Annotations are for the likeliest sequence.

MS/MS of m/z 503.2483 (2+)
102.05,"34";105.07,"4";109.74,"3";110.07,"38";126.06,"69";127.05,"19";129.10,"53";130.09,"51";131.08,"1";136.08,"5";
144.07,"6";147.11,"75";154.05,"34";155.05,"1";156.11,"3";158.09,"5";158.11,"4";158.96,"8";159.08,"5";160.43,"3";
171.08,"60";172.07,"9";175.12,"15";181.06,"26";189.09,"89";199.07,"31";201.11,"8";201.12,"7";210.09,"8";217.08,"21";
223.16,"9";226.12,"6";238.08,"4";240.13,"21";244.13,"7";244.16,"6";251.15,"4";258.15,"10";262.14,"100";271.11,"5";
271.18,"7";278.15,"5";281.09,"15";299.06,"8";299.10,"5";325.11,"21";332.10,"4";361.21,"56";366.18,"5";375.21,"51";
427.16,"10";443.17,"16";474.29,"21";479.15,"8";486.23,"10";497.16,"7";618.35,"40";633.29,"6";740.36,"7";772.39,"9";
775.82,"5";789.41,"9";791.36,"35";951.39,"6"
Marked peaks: 147.11: y1 +K; 262.14: y2 +D; 361.21: y3 +V; 474.29: y4 +I; 618.35: y6 +GS; 789.41: y8 +GN; 217.08: b2 +ES; 129.10: y1-H2O; 130.09: y1-NH3; 244.13: y2-H2O; 772.39: y8-NH3; 199.07: b2-H2O; 427.16: b5-H2O; 102.05: a1; 189.09: a2; 172.07: internal GN; 201.12: internal SI; 240.13: internal GSI-H2O; 258.15: internal GSI
Candidate: ESGNGSIVDK (99%)
Theoretical neutral mass: 1004.4775 Da; Precursor mass error: +4.6 ppm; Matched intensity: 53%; Bond coverage: 6 of 9

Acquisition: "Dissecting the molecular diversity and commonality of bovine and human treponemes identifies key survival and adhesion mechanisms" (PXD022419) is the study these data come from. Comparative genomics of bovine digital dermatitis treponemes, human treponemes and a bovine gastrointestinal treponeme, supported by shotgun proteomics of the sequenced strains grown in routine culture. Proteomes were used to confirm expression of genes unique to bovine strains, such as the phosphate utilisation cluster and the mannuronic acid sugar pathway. Sample details: material: cell pellet. Digestion was done with trypsin. Which instrument? Q Exactive.